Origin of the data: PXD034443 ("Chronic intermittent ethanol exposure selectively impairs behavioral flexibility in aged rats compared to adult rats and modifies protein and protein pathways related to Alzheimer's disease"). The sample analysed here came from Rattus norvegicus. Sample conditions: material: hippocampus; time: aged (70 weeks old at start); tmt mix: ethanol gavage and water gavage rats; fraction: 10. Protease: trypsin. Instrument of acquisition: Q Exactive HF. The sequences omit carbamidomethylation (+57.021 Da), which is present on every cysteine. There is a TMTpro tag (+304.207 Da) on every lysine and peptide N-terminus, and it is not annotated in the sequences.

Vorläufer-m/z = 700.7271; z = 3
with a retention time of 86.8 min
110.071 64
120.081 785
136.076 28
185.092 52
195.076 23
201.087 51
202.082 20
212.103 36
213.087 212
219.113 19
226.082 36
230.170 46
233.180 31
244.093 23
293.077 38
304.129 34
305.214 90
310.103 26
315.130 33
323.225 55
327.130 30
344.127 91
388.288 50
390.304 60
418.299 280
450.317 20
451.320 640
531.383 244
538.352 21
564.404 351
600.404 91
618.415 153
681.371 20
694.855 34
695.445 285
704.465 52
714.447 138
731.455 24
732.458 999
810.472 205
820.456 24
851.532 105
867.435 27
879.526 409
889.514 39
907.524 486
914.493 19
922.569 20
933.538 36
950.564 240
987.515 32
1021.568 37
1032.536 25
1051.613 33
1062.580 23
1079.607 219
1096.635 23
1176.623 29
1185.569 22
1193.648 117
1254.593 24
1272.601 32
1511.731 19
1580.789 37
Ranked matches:
- ILSNFAENPDMLK 0.99
PTMs: only the fixed ones
Formula: C82[13C]14H156N18[15N]4O27S
Monoisotopic mass: 2099.1582 Da
Intensity explained: 89%
Measured neutral mass: 2099.159 Da
Fragment matches: 120.081 (imm. F) | 185.092 (internal-PD-CO) | 201.087 (internal-AE) | 202.082 (internal-SN) | 212.103 (internal-NP) | 213.087 (internal-PD) | 219.113 (internal-FA) | 226.082 (internal-EN-H2O) | 244.093 (internal-EN) | 305.214 (tag ion) | 315.130 (internal-AEN) | 327.130 (internal-NPD) | 344.127 (internal-PDM) | 390.304 (a1+) | 418.299 (b1+) | 451.320 (y1+) | 531.383 (b2+) | 564.404 (y2+) | 600.404 (b3-H2O+) | 618.415 (b3+) | 695.445 (y3+) | 704.465 (a4+) | 714.447 (b4-H2O+) | 732.458 (b4+) | 810.472 (y4+) | 851.532 (a5+) | 879.526 (b5+) | 889.514 (y5-H2O+) | 907.524 (y5+) | 922.569 (a6+) | 933.538 (b6-NH3+) | 950.564 (b6+) | 1021.568 (y6+) | 1051.613 (a7+) | 1062.580 (b7-NH3+) | 1079.607 (b7+) | 1176.623 (b8-NH3+) | 1193.648 (b8+)